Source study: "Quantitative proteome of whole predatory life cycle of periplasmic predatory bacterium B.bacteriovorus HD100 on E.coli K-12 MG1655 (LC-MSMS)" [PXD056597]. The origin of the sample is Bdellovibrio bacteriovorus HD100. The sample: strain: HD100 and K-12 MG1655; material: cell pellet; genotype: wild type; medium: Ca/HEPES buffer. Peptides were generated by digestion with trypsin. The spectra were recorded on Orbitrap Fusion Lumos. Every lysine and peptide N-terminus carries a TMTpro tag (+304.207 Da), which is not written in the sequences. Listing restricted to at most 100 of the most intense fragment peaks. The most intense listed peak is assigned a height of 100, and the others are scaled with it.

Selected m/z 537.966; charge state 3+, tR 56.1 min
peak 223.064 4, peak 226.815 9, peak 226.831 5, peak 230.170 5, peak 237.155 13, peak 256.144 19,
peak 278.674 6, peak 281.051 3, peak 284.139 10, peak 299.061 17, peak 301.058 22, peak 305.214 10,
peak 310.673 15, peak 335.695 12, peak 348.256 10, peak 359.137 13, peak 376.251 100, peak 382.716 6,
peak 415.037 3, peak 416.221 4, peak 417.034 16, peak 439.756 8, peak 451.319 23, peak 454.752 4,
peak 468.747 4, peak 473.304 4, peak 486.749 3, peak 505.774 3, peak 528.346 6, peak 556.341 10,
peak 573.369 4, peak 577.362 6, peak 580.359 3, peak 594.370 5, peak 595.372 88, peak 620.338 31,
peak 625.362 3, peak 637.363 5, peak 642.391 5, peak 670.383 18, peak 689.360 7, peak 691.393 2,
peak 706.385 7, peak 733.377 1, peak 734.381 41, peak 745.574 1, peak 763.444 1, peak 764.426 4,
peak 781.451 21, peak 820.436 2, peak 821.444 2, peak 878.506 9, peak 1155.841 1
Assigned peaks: {"b1+": 376.251, "y3+": 595.372, "b4+": 734.381, "b3+": 620.338, "y1+": 451.319, "y4+": 781.451, "internal-PW-CO": 256.144, "b4-CH4SO+": 670.383, "internal-PM(ox)N": 359.137, "a1+": 348.256, "tag ion": 305.214, "b3-CH4SO+": 556.341, "internal-PW": 284.139, "y5+": 878.506, "y5++": 439.756, "a4+": 706.385, "y4-NH3++": 382.716, "y3-H2O+": 577.362, "y4-NH3+": 764.426, "b2+": 473.304, "y4-H2O+": 763.444}
Possible peptides:
  APM(ox)NPWGSK: 0.99
Elemental formula: C60[13C]14H116N14[15N]4O19S | Theoretical neutral mass: 1610.8736 Da | Intensity explained: 69% | Protein match: Cytochrome c oxidase subunit 1 (ctaD, Q6MR14) | Position in protein: 498-506 | Neutral mass: 1610.876 Da